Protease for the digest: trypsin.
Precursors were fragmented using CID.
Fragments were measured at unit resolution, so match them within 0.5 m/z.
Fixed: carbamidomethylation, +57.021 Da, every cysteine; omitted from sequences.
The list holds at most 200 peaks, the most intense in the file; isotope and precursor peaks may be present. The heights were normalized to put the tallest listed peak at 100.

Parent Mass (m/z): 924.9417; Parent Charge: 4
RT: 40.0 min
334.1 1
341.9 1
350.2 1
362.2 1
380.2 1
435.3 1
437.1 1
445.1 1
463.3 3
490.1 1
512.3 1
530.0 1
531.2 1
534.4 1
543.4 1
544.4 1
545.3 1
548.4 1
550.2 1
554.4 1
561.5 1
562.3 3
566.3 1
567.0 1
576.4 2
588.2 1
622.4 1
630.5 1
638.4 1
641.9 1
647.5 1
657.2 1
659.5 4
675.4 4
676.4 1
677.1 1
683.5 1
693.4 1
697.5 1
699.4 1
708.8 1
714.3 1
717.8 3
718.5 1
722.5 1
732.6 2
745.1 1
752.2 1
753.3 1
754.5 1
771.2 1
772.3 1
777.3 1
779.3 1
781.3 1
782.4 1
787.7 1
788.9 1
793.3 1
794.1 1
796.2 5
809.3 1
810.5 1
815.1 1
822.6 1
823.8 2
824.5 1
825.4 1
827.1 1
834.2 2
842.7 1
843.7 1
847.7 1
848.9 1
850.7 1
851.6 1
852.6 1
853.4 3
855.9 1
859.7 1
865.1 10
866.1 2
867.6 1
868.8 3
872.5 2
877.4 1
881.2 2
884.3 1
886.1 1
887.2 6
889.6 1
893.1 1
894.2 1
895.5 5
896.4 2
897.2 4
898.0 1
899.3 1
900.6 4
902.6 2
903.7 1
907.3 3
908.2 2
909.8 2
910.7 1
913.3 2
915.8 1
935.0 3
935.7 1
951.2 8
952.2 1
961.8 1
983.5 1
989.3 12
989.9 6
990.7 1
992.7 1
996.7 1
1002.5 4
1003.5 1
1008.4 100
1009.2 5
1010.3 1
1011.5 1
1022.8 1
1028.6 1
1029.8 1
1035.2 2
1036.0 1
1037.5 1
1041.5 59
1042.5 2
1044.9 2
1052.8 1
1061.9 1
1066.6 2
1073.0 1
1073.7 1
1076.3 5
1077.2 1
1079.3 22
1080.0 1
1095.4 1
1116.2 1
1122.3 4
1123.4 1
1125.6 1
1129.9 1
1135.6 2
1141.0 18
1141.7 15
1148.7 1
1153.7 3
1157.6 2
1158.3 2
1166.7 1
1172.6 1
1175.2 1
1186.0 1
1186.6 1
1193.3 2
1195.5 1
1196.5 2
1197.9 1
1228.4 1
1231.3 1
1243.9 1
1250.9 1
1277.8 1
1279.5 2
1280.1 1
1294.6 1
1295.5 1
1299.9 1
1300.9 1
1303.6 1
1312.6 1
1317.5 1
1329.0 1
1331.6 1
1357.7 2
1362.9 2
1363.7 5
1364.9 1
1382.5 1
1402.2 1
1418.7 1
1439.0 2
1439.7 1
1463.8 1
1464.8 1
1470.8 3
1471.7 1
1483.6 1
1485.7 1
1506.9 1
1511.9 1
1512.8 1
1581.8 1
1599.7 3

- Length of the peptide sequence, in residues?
  36 residues.

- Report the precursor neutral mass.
  M = (m/z − 1.00728) × 4 = 3695.738 Da.

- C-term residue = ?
  K, that is, lysine.

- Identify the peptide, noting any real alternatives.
  IYGEIVGYGSTGDAYHITAPAQDGEGGARAMQEAIK
Posterior probability: 99%
Alternatives: none found

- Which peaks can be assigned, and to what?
  1008.4 [y_30³⁺] | 1041.5 [y_31³⁺] | 1079.3 [y_32³⁺] | 1141.0 [y_34³⁺] | 989.3 [y_29³⁺] | 865.1 [y_17²⁺] | 951.2 [y_19²⁺] | 895.5 [b_8] | 1076.3 [y_21²⁺] | 659.5 [y_13²⁺] | 675.4 [b_6] | 900.6 [y_18²⁺] | 717.8 [y_21³⁺] | 935.0 [y_28³⁺] | 463.3 [b_4] | 834.2 [y_24³⁺] | 576.4 [b_5] | 896.4 [b_8 iso1] | 676.4 [b_6 iso1]

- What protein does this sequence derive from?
  3-oxoacyl-[acyl-carrier-protein] synthase 2 (fabF, O34340), residues 253 to 288.

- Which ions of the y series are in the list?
  y13, y17, y18, y19, y21, y24, y28, y29, y30, y31, y32 and y34.

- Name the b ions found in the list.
  b4, b5, b6 and b8.